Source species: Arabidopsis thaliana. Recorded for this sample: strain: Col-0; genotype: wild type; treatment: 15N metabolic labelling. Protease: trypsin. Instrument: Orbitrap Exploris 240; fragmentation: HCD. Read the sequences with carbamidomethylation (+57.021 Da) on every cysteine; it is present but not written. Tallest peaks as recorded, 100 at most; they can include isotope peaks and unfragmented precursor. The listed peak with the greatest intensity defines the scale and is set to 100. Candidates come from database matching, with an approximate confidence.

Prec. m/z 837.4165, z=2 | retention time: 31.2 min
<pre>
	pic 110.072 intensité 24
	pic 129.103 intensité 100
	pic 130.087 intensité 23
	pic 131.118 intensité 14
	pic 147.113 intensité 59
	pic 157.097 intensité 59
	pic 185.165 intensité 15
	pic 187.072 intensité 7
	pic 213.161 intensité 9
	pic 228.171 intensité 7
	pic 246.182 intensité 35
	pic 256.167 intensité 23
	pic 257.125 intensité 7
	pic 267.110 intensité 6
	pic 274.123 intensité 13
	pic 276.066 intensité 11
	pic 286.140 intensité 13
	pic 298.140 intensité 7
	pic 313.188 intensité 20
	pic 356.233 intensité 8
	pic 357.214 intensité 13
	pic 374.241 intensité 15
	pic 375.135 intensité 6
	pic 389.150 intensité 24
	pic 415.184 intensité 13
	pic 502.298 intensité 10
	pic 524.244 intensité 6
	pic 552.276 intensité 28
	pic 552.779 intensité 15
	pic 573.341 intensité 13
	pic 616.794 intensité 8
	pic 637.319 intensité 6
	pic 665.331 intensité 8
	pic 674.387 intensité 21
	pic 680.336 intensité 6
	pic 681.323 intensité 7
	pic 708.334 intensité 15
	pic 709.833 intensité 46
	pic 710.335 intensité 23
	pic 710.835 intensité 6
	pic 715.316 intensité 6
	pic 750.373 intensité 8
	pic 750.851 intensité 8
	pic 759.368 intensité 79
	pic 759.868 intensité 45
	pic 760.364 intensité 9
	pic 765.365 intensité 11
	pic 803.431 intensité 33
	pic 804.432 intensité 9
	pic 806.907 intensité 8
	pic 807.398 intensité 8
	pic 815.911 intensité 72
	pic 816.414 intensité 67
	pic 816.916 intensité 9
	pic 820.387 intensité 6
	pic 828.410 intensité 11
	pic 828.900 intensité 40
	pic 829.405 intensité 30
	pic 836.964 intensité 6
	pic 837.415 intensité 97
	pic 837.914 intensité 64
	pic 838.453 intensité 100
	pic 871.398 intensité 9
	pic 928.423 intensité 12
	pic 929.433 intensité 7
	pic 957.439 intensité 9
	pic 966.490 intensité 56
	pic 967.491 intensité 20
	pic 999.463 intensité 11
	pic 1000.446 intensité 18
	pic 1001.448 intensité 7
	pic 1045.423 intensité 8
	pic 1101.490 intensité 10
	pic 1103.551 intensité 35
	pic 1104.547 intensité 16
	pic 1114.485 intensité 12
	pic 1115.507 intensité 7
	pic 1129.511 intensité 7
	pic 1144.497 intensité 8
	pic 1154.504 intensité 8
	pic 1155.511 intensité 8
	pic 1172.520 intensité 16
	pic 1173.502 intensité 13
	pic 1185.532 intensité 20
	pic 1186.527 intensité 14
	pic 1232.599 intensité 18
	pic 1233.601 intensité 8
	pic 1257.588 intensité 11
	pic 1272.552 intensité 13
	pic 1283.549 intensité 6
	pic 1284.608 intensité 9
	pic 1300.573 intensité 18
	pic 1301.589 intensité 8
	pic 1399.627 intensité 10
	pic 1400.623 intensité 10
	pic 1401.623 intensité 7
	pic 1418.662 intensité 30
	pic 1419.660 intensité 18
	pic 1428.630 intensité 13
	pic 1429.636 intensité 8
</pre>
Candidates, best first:
  (+43.01)-IVGEEHYETAQQVK (fair)
Observed mass: 1672.818 Da
Fragment annotation: 147.113: y1 +K, 246.182: y2 +V, 374.241: y3 +Q, 502.298: y4 +Q, 573.341: y5 +A, 674.387: y6 +T, 803.431: y7 +E, 966.490: y8 +Y, 1103.551: y9 +H, 552.276: y9^2+, 1232.599: y10 +E, 616.794: y10^2+, 681.323: y11^2+ +E, 1418.662: y12 +G, 709.833: y12^2+, 759.368: y13^2+ +V, 157.097: b1 +(+43.01)-I, 256.167: b2 +V, 313.188: b3 +G, 708.334: b6 +EEH, 871.398: b7 +Y, 1000.446: b8 +E, 1101.490: b9 +T, 1172.520: b10 +A, 1300.573: b11 +Q, 1428.630: b12 +Q, 130.087: y1-17, 356.233: y3-18, 357.214: y3-17, 750.373: y13-18^2+, 750.851: y13-17^2+, 1154.504: b10-18, 1283.549: b11-17, 129.103: a1, 228.171: a2, 680.336: a6, 828.410: parent-18^2+, 828.900: parent-17^2+, 837.415: parent^2+, 187.072: GE internal, 257.125: QQ internal, 267.110: EH internal, 286.140: VGE internal, 415.184: VGEE internal, 110.072: immonium H, 552.779: y9^2+ 13C, 710.335: y12^2+ 13C, 710.835: y12^2+ 13C2, 759.868: y13^2+ 13C, 760.364: y13^2+ 13C2, 804.432: y7 13C, 829.405: parent-17^2+ 13C, 837.914: parent^2+ 13C, 967.491: y8 13C, 1001.448: b8 13C, 1104.547: y9 13C, 1155.511: b10-18 13C, 1233.601: y10 13C, 1419.660: y12 13C, 1429.636: b12 13C